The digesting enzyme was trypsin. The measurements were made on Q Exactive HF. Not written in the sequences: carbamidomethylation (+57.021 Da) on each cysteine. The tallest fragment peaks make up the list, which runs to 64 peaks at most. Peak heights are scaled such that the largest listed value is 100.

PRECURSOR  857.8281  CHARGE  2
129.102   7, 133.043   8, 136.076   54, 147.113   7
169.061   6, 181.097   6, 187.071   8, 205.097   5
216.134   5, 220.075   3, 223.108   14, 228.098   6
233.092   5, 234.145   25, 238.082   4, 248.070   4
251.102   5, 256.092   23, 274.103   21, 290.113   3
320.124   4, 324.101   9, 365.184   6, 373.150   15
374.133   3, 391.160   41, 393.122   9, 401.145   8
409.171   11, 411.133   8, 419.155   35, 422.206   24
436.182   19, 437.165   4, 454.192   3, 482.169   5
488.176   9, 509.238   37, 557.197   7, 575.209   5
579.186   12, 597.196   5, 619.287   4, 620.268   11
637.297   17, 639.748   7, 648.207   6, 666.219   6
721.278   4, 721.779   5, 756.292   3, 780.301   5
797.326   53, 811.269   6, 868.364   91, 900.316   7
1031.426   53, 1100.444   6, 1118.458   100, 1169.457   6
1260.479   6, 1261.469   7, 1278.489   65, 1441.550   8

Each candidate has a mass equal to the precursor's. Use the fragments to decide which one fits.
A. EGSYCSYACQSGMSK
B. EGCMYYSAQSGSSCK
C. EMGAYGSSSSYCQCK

A, namely EGSYCSYACQSGMSK. Matching b and y ions: 18 for A, 2 for B and 1 for C.

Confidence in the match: 0.99
Peaks accounted for: y10 1118.46, y8 868.36, y11 1278.49, immonium Y 136.08, y9 1031.43, y7 797.33, y5 509.24, b4-H2O 419.16, y2 234.15, y4 422.21, b3-H2O 256.09, b3 274.10, y6 637.30, internal SY-CO 223.11, b5-H2O 579.19, a4 409.17, y6-NH3 620.27, internal SYC-H2O 393.12, internal YC 324.10, y12 1441.55, immonium C(cam) 133.04, internal SYC 411.13, b2 187.07, y11²⁺ 639.75, y1-H2O 129.10, y11-NH3 1261.47, y1 147.11, b8-H2O 900.32, y3 365.18, y10-H2O 1100.44, b2-H2O 169.06, b6-H2O 666.22, y11-H2O 1260.48, internal SY-H2O 233.09, y12²⁺ iso1 721.78, y7-NH3 780.30, y2-H2O 216.13, internal CSYA 482.17, internal SY 251.10, b5 597.20, internal CS 248.07, y12²⁺ 721.28, y6-H2O 619.29, b4 437.17, internal CS-CO 220.08